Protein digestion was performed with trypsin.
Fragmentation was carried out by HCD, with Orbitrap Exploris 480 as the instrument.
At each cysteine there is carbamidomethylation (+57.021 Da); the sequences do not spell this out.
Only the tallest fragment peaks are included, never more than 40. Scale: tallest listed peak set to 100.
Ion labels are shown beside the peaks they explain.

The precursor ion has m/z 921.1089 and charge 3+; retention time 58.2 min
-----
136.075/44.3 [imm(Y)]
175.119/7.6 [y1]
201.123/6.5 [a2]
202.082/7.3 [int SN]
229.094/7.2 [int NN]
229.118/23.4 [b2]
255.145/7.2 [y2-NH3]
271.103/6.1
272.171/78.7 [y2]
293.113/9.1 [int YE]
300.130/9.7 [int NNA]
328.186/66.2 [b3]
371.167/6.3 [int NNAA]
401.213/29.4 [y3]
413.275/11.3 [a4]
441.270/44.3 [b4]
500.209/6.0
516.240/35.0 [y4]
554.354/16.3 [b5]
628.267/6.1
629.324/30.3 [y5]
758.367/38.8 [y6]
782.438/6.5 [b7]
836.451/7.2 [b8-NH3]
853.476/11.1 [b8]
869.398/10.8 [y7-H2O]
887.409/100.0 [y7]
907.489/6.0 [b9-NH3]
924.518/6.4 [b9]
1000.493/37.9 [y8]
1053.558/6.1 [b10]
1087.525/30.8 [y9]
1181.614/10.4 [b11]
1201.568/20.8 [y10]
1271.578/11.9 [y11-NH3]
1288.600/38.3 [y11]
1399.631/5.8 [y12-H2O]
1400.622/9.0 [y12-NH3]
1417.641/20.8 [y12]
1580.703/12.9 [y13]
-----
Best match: IDVLINNAAEQYESNSIEEIDEPR [high, 99%]
Formula: C117H185N31O46
Calculated monoisotopic mass: 2760.3090 Da
Explained intensity: 98%
Bonds covered: 21 of 23
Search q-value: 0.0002